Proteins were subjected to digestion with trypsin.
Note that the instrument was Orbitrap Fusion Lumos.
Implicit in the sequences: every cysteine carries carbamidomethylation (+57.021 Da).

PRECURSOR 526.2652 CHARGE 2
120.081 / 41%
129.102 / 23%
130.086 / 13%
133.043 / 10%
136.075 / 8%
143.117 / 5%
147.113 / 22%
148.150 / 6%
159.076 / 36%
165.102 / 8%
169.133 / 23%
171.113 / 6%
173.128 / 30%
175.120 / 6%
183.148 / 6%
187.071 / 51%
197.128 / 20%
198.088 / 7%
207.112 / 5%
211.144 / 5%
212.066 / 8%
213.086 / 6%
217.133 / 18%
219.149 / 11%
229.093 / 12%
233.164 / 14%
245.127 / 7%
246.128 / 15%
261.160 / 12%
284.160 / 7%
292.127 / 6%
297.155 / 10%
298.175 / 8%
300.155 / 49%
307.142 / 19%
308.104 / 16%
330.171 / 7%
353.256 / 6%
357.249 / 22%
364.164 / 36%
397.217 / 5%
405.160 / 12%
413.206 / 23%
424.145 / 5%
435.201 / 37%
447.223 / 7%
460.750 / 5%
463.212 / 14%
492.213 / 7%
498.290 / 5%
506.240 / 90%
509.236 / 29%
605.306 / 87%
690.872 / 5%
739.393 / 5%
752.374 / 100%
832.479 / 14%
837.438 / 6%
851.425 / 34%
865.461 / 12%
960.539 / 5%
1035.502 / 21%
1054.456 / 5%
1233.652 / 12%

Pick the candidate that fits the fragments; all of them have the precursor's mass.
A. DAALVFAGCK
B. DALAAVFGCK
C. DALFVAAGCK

Candidate C: DALFVAAGCK.

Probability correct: 99%
What each peak is: 147.113 (y1 +K); 307.142 (y2 +C); 364.164 (y3 +G); 435.201 (y4 +A); 506.240 (y5 +A); 605.306 (y6 +V); 752.374 (y7 +F); 865.461 (y8 +L); 187.071 (b2 +DA); 300.155 (b3 +L); 447.223 (b4 +F); 129.102 (y1-H2O); 130.086 (y1-NH3); 159.076 (a2); 143.117 (int VA-CO); 171.113 (int VA); 233.164 (int LF-CO); 261.160 (int LF); 120.081 (Imm-F); 133.043 (Imm-C(cam))